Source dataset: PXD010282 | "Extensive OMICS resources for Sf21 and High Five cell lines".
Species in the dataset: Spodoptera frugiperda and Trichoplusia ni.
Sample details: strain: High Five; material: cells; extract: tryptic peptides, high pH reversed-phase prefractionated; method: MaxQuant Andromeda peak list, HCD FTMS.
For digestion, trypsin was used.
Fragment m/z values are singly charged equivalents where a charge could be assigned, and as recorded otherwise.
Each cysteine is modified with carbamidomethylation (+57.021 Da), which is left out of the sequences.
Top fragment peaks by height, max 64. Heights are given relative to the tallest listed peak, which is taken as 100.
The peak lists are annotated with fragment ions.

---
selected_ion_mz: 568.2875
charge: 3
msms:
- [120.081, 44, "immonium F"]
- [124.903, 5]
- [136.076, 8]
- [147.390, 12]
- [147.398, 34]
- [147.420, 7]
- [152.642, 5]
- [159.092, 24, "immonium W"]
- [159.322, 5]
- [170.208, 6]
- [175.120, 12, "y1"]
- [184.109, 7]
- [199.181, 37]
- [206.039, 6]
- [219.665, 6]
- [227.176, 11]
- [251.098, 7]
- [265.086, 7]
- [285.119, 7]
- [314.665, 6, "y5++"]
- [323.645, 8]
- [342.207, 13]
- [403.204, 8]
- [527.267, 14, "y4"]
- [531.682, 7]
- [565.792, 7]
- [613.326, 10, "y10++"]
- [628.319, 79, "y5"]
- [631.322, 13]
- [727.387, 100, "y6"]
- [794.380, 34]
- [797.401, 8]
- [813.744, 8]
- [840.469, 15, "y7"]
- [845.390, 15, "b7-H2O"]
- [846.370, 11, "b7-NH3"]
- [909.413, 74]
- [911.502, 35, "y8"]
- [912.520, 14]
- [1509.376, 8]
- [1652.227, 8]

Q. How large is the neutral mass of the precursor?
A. 1701.841 Da, from (m/z − 1.00728) × 3.

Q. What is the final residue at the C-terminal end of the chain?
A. Arginine, R.

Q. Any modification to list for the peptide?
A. No modification to report.

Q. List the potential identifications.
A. QMFAWQAIVTSQHR - 0.99

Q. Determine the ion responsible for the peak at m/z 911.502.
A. That peak, m/z 911.502, is y8: the last 8 residues (AIVTSQHR), charge 1+.